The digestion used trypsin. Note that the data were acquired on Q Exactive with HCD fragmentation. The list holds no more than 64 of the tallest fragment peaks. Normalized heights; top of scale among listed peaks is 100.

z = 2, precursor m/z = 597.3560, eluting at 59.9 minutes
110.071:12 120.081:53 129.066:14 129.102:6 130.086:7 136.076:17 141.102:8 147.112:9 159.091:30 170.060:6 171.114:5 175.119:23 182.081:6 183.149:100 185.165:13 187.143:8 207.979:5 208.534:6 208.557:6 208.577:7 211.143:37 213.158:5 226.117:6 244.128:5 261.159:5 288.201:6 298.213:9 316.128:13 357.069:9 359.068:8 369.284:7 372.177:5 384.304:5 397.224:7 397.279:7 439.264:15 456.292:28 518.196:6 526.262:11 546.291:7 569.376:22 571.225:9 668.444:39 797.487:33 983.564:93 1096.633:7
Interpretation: PIWEVLPALR (prob. 0.99)
Mass error: +0.5 ppm; Measured neutral mass: 1192.697 Da
Explained peaks:
159.09: Imm-W
175.12: y1
183.15: a2
185.17: internal VL-CO
211.14: b2
213.16: internal VL
288.20: y2
316.13: internal WE
397.22: b3
439.26: y4-NH3
456.29: y4
526.26: b4
569.38: y5
668.44: y6
797.49: y7
983.56: y8